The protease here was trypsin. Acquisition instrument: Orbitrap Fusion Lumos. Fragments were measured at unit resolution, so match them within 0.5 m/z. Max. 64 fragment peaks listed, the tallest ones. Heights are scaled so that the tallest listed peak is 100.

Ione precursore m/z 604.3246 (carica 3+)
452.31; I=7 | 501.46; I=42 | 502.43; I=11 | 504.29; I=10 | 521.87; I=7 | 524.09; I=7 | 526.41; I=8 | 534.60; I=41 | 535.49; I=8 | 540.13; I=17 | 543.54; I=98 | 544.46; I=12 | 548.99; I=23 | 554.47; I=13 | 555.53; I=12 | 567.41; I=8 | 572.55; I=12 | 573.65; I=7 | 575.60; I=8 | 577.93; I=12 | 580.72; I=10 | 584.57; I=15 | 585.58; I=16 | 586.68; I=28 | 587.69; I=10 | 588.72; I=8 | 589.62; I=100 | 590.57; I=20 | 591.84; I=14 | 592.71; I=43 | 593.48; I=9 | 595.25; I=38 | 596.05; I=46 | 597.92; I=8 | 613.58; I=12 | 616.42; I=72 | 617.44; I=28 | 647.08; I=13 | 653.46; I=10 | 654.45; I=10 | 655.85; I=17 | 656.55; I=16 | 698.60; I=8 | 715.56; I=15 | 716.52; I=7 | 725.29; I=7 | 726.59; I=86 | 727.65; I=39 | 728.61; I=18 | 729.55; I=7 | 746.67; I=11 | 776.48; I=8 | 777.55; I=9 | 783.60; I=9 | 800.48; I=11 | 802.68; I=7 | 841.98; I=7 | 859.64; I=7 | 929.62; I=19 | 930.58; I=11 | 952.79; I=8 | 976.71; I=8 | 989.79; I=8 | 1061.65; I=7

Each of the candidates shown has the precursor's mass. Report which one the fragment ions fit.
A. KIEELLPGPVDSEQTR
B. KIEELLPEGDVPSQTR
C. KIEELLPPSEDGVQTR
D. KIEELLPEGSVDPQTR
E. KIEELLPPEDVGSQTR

Candidate D: KIEELLPEGSVDPQTR. Count of matched b and y ions: 6 for A, 9 for B, 7 for C, 14 for D and 6 for E.

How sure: 99%
Matched peaks: 501.46 y4+; 502.43 y4+ iso1; 543.54 y10++; 548.99 b10++; 589.62 b11-H2O++; 613.58 b5+; 616.42 y5+; 617.44 y5+ iso1; 715.56 y6+; 716.52 y6+ iso1; 726.59 b6+; 727.65 b6+ iso1; 776.48 y14-H2O++; 802.68 y7+; 841.98 y15++; 859.64 y8+; 952.79 b8+